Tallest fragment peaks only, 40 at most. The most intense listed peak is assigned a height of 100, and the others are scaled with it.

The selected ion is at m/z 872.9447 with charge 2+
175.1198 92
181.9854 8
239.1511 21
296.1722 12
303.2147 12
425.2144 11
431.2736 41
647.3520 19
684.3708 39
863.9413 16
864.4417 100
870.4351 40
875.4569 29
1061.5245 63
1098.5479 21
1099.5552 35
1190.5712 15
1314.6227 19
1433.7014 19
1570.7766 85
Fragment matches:
175.1198	y1+
303.2147	y2+
431.2736	y3+
647.3520	y5+
875.4569	y7+
1061.5245	y9+
1190.5712	y10+
684.3708	b5+
870.4351	b7+
1098.5479	b9+
1314.6227	b11+
1570.7766	b13+
296.1722	b2-NH3+
425.2144	b3-NH3+
863.9413	precursor-H2O++
864.4417	precursor-NH3++
Top candidate: [+57.0215]-VRELEGEVESEQKR (prob. 0.65); alternatively VRE[+57.0215]LEGEVESEQKR (prob. 0.05)
The peaks do not settle the modification site.
Neutral mass: 1743.875 Da

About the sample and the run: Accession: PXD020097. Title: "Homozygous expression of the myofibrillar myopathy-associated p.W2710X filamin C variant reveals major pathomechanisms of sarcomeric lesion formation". Origin (species): Mus musculus. Sample details: material: soleus muscle fiber sarcoplasm, laser-microdissected; extract: tryptic digest. Digestion was done with trypsin. The spectra were recorded on Q Exactive.